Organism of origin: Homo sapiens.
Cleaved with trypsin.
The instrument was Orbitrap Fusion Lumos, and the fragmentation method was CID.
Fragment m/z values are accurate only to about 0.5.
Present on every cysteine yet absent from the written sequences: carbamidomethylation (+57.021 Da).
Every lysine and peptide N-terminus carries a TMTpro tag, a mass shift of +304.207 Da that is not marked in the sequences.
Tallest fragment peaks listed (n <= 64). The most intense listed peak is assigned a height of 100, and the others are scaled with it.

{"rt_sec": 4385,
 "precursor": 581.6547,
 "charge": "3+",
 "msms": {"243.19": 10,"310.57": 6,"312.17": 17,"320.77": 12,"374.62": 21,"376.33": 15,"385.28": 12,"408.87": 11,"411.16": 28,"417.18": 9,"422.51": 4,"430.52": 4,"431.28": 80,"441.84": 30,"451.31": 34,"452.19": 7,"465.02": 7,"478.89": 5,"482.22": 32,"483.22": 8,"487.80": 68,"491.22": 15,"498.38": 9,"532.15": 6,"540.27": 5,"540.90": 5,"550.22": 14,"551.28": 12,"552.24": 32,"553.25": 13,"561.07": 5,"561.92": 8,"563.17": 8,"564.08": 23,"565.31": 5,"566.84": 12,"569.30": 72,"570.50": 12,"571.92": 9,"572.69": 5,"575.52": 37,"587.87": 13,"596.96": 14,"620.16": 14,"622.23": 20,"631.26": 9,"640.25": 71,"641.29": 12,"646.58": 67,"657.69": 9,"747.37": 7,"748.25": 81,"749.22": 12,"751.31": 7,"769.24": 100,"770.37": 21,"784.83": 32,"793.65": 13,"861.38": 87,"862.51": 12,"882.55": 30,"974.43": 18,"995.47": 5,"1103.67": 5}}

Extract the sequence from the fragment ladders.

The precursor at m/z 581.6547, charge 3+, has a neutral mass of 1741.942 Da.

For the y series, read from the C-terminus and start from water plus a proton (19.018):
y2 312.17: +293.15 = a gap, perhaps H + R
y3 411.16: +98.99 = V
y4 482.22: +71.06 = A
y5 569.30: +87.08 = S
y6 640.25: +70.95 = A
y7 769.24: +128.99 = E
y9 995.47: +226.23 = a gap, perhaps E + P, or L/I + L/I
Remainder from the last y ion to MH+: 747.48 = a gap, left open

We read the b series from the N-terminus, starting from a proton (1.007):
b1 491.22: +490.21 = W with the terminal +304.21
b2 620.16: +128.94 = E
b3 748.25: +128.09 = Q
b4 861.38: +113.13 = L/I
b5 974.43: +113.05 = L/I
b6 1103.67: +129.24 = E

Reading, N- to C-terminus: WEQLLEASAV(293.15 Da) (unresolved stretches are given as masses). I and L are not distinguished.

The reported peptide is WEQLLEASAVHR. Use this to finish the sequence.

The gap of 293.15 is HR, calculated 293.160.
The peptide's calculated mass is 1741.944 Da.

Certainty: firm, 99%
Matched peaks:
310.57,b2^2+
312.17,y2
320.77,y6^2+
385.28,y7^2+
411.16,y3
431.28,b4^2+
441.84,y8^2+
482.22,y4
483.22,y4 isotope
487.80,b5^2+
491.22,b1
498.38,y9^2+
552.24,b6^2+
569.30,y5
570.50,y5 isotope
575.52,parent-H2O^3+
587.87,b7^2+
620.16,b2
622.23,b8-H2O^2+ or y6-H2O
631.26,b8^2+
640.25,y6
641.29,y6 isotope
748.25,b3
749.22,b3 isotope
751.31,y7-H2O
769.24,y7
770.37,y7 isotope
784.83,b11^2+
861.38,b4
862.51,b4 isotope
974.43,b5
995.47,y9
1103.67,b6